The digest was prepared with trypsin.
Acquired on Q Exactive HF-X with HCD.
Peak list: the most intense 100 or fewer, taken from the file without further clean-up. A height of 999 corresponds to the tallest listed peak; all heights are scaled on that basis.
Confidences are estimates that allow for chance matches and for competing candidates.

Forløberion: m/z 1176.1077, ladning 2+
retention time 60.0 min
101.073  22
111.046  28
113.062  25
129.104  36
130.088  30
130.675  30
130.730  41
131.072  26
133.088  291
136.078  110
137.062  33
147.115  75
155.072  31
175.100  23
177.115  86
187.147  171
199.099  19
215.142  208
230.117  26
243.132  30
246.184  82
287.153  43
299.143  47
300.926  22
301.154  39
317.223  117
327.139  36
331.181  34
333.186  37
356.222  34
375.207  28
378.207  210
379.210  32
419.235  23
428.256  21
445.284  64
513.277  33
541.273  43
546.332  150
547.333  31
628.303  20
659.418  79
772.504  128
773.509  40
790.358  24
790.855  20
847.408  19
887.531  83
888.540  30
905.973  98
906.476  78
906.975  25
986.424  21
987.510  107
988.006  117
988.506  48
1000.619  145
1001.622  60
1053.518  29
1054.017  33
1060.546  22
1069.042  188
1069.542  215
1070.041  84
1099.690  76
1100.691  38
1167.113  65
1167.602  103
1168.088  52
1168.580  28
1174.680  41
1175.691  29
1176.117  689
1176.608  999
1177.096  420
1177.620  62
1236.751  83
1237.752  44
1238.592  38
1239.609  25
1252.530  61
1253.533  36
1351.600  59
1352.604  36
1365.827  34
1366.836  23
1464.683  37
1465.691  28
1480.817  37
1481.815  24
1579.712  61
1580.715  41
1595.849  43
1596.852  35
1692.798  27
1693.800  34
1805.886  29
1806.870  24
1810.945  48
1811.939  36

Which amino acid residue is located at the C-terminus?
The residue is lysine (K).

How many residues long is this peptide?
Residue count: 20.

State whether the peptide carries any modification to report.
Nope.

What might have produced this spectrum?
TIYYSQDDEHVLDLLTQAVK (near certain, 99%)

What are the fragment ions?
101.073 Imm-Q; 129.104 y(1)-H2O; 130.088 y(1)-NH3; 136.078 Imm-Y; 147.115 y(1); 187.147 a(2); 215.142 b(2); 230.117 internal-TQ; 246.184 y(2); 299.143 internal-YY-CO; 301.154 internal-TQA; 317.223 y(3); 327.139 internal-YY; 378.207 b(3); 379.210 b(3) isotope; 428.256 y(4)-NH3; 445.284 y(4); 513.277 a(4); 541.273 b(4); 546.332 y(5); 547.333 y(5) isotope; 628.303 b(5); 659.418 y(6); 772.504 y(7); 773.509 y(7) isotope; 790.358 b(13)^2+; 790.855 b(13)^2+ isotope; 887.531 y(8); 888.540 y(8) isotope; 905.973 y(16)^2+; 906.476 y(16)^2+ isotope; 906.975 y(16)^2+ 2nd isotope; 986.424 b(8); 987.510 y(17)^2+; 988.006 y(17)^2+ isotope; 988.506 y(17)^2+ 2nd isotope; 1000.619 y(9); 1001.622 y(9) isotope; 1053.518 b(18)^2+; 1054.017 b(18)^2+ isotope; 1069.042 y(18)^2+; 1069.542 y(18)^2+ isotope; 1070.041 y(18)^2+ 2nd isotope; 1099.690 y(10); 1100.691 y(10) isotope; 1167.113 precursor-H2O^2+; 1167.602 precursor-NH3^2+; 1236.751 y(11); 1237.752 y(11) isotope; 1252.530 b(10); 1253.533 b(10) isotope; 1351.600 b(11); 1352.604 b(11) isotope; 1464.683 b(12); 1465.691 b(12) isotope; 1480.817 y(13); 1481.815 y(13) isotope; 1579.712 b(13); 1580.715 b(13) isotope; 1595.849 y(14); 1596.852 y(14) isotope; 1692.798 b(14); 1693.800 b(14) isotope; 1805.886 b(15); 1810.945 y(16); 1811.939 y(16) isotope

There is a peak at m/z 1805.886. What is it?
Ion: b(15). m/z: 1805.886. Corresponds to the first 15 residues (TIYYSQDDEHVLDLL), charge 1+.

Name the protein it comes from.
Metalloregulator ArsR/SmtB family transcription factor (MX635_08135, A0AAW8R9L3, Carnobacterium divergens), residues 77 to 96 (not unique: other genes encoding it, 1).